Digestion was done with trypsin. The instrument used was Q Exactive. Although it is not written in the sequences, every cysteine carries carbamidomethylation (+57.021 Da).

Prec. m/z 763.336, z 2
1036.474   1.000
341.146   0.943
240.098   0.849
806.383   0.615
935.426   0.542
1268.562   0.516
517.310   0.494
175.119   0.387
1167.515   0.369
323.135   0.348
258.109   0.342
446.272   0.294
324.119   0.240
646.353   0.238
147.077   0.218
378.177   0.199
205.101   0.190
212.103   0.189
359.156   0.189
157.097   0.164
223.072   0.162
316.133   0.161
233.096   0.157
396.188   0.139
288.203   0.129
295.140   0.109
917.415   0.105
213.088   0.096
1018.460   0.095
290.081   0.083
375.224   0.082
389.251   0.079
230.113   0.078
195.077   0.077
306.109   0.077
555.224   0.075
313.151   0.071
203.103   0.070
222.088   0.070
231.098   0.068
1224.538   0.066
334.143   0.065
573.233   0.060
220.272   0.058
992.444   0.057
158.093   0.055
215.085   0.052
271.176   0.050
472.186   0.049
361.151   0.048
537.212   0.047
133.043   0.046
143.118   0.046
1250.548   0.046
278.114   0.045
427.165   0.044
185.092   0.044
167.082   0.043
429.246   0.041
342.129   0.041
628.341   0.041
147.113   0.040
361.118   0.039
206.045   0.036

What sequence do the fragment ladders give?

The precursor at m/z 763.336 with charge 2+ has a neutral mass of 1524.657 Da.

Here is the y series, read from the C-terminus and starting from water plus a proton (19.018):
y1 175.119: +156.101 = R
y2 288.203: +113.084 = L/I
y3 389.251: +101.048 = T
y4 446.272: +57.021 = G
y5 517.310: +71.038 = A
y6 646.353: +129.043 = E
y7 806.383: +160.030 = C(+57.02)
y8 935.426: +129.043 = E
y9 1036.474: +101.048 = T
y10 1167.515: +131.041 = M
y11 1268.562: +101.047 = T
From the last y ion to the intact peptide (MH+): 257.10 = a gap that may be A + W, or C(+57.02) + P, or E + Q (this step gives no order)

Take a proton (1.007) as the start and read the b series from the N-terminus:
b2 258.109: +257.102 = a gap that may be A + W, or C(+57.02) + P, or E + Q (this step gives no order)
b3 359.156: +101.047 = T

Sequence with mass gaps: [gap 257.102]TMTECEAGTLR. Each L may be isoleucine.

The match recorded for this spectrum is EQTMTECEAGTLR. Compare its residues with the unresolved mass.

257.102 Da is EQ, whose residues add up to 257.101.
Peptide mass: 1524.655 Da (calculated).

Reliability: near certain
Assigned peaks: {"175.119": "y1", "288.203": "y2", "389.251": "y3", "446.272": "y4", "517.310": "y5", "646.353": "y6", "806.383": "y7", "935.426": "y8", "1036.474": "y9", "1167.515": "y10", "1268.562": "y11", "258.109": "b2", "359.156": "b3", "158.093": "y1-NH3", "271.176": "y2-NH3", "429.246": "y4-NH3", "628.341": "y6-H2O", "917.415": "y8-H2O", "1018.460": "y9-H2O", "1250.548": "y11-H2O", "240.098": "b2-H2O", "341.146": "b3-H2O", "342.129": "b3-NH3", "472.186": "b4-H2O", "573.233": "b5-H2O", "230.113": "a2", "203.103": "internal TE-CO", "205.101": "internal TM-CO", "213.088": "internal TE-H2O", "215.085": "internal TM-H2O", "231.098": "internal TE", "233.096": "internal TM", "290.081": "internal EC", "316.133": "internal TMT-H2O", "334.143": "internal TMT", "361.118": "internal CEA", "361.151": "internal QTM", "133.043": "C(cam) immonium"}